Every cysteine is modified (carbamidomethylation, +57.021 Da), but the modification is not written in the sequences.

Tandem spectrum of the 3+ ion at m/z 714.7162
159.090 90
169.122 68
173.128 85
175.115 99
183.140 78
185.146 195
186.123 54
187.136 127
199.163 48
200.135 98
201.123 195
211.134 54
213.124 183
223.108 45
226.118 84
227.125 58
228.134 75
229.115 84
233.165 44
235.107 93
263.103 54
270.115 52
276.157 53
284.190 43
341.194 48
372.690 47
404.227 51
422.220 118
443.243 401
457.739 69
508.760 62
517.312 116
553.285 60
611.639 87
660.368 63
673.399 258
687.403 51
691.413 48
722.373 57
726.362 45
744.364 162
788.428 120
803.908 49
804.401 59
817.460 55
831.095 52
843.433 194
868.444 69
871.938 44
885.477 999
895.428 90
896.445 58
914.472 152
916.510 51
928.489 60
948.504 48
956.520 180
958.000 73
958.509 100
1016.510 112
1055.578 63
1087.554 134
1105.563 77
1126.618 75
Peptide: VLPQGFGSGLVAMPDGVLQTR
ID confidence: 99%
Mods: none; Elemental formula: C95H156N26O28S; Theoretical neutral mass: 2141.1303 Da; Error: -1.7 ppm; Backbone bonds with an ion: 10 of 20; Protein match: UPF0098 protein YbhB (ybhB, P12994); Protein positions: 75-95; Taxon: Escherichia coli; Precursor neutral mass: 2141.127 Da; Residues whose order the peaks leave open: V1-G7, S8-G9, G16-V17, Q19-R21
Matched peaks: 885.477 [y8], 443.243 [y8++], 673.399 [y6], 843.433 [b9], 956.520 [b10], 1087.554 [y10], 788.428 [y7], 517.312 [y4], 1016.510 [y9], 226.118 [int(PQ)], 1126.618 [b12], 868.444 [y8-NH3], 1055.578 [b11], 508.760 [y9++], 722.373 [y14++], 404.227 [y3]

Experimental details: Sample organism: Escherichia coli. Conditions of this sample: material: cells; extract: insoluble protein aggregates (detergent-washed pellet). For digestion, trypsin was used. Data acquired on Q Exactive HF.